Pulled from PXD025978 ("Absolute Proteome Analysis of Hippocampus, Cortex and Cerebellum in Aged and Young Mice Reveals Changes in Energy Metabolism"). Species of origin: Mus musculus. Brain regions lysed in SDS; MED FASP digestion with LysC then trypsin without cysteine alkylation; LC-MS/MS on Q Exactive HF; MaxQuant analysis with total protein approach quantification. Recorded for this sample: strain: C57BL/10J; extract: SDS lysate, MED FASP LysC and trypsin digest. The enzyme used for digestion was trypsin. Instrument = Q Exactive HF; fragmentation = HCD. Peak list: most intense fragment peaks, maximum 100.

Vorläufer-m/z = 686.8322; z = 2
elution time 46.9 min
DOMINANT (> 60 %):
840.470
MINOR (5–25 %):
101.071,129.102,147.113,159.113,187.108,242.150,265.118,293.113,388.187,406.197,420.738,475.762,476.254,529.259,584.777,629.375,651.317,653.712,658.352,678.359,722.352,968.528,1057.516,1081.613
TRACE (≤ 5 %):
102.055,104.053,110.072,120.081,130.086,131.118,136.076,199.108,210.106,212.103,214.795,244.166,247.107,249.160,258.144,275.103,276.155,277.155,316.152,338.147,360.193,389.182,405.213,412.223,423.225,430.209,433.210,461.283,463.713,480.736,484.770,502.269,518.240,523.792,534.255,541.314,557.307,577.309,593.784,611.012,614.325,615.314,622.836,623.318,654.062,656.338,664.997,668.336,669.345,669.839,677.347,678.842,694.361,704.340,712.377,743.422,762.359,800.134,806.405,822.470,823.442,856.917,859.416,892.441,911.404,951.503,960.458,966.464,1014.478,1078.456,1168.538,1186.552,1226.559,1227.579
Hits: {"SVEPTHAPFMEK": "confident, 99%"}
Modifications: none | Calculated mass: 1371.6493 Da | Bonds covered: 9 of 11 | Protein match: Microtubule-actin cross-linking factor 1, isoforms 6/7 (Macf1, Q69ZZ9) | Residues: 2865-2876 | Organism: Mus musculus | Order not shown by the fragments: S1-V2, P8-F9
Peak assignments: 102.055 E immonium, 104.053 M immonium, 110.072 H immonium, 120.081 F immonium, 129.102 y1-H2O, 130.086 y1-NH3, 147.113 y1, 159.113 a2, 187.108 b2, 258.144 y2-H2O, 276.155 y2, 316.152 b3, 389.182 y3-H2O, 430.209 y7(2+), 480.736 y8(2+), 529.259 y9(2+), 584.777 y10-H2O(2+), 593.784 y10(2+), 623.318 a6, 651.317 b6, 704.340 b7-H2O, 722.352 b7, 859.416 y7, 960.458 y8, 966.464 b9, 1057.516 y9, 1168.538 y10-H2O, 1186.552 y10, 1226.559 b11